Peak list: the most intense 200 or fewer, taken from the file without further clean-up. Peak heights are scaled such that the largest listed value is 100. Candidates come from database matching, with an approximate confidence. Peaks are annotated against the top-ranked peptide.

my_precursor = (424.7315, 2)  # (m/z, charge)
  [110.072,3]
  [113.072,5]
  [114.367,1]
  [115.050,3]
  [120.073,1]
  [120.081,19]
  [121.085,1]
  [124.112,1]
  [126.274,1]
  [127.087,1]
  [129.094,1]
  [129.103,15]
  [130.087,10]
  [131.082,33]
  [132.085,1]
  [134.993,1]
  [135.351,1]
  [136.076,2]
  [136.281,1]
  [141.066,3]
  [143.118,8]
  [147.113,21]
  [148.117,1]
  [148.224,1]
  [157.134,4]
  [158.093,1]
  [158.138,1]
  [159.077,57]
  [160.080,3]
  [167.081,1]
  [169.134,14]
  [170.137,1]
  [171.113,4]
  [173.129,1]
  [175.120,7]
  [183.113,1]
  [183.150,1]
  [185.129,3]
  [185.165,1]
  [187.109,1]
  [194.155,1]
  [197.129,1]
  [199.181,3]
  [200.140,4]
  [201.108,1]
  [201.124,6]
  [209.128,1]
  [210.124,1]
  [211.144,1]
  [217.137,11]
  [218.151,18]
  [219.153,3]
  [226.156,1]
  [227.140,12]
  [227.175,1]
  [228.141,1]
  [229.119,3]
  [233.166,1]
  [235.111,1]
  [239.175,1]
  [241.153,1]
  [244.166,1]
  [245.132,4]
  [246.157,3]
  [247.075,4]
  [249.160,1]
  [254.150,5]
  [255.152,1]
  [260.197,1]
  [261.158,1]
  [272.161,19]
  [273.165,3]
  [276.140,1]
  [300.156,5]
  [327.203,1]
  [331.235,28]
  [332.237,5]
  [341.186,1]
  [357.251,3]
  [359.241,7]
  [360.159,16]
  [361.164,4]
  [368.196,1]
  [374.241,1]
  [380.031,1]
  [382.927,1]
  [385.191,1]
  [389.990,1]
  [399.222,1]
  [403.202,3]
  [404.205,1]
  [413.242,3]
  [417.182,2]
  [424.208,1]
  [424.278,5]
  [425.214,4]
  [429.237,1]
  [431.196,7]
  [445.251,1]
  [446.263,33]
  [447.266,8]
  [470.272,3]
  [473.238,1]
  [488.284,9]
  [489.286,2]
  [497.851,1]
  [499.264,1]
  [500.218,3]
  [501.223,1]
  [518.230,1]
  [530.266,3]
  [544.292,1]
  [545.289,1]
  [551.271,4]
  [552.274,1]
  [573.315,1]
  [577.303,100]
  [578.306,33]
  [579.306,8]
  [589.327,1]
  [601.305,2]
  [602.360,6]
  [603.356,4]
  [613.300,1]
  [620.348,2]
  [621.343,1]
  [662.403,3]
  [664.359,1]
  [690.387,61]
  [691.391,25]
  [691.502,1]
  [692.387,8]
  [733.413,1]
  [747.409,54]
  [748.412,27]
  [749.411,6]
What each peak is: 147.113 (y1 +K) | 218.151 (y2 +A) | 331.235 (y3 +L) | 446.263 (y4 +D) | 577.303 (y5 +M) | 690.387 (y6 +L) | 747.409 (y7 +G) | 159.077 (b2 +TG) | 272.161 (b3 +L) | 403.202 (b4 +M) | 518.230 (b5 +D) | 129.103 (y1-H2O) | 130.087 (y1-NH3) | 200.140 (y2-H2O) | 201.124 (y2-NH3) | 429.237 (y4-NH3) | 141.066 (b2-H2O) | 254.150 (b3-H2O) | 385.191 (b4-H2O) | 500.218 (b5-H2O) | 613.300 (b6-H2O) | 131.082 (a2) | 244.166 (a3) | 143.118 (int(GL-CO)) | 157.134 (int(LA-CO)) | 171.113 (int(GL)) | 185.129 (int(LA)) | 217.137 (int(LM-CO)) | 229.119 (int(DL)) | 245.132 (int(LM)) | 247.075 (int(MD)) | 300.156 (int(DLA)) | 360.159 (int(LMD)) | 417.182 (int(GLMD)) | 431.196 (int(MDLA)) | 132.085 (a2 M+1) | 148.117 (y1 M+1) | 158.138 (int(LA-CO) M+1) | 160.080 (b2 M+1) | 219.153 (y2 M+1) | 255.152 (b3-H2O M+1) | 273.165 (b3 M+1) | 332.237 (y3 M+1) | 361.164 (int(LMD) M+1) | 404.205 (b4 M+1) | 447.266 (y4 M+1) | 501.223 (b5-H2O M+1) | 578.306 (y5 M+1) | 579.306 (y5 M+2) | 691.391 (y6 M+1) | 748.412 (y7 M+1) | 749.411 (y7 M+2)
Top candidate: TGLMDLAK
Probability correct: 0.99
Modified residues: none
Calculated mass: 847.4473 Da
Organism: Homo sapiens
Stretches of unproven order: none

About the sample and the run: Biological source: Homo sapiens. Fragmentation = HCD.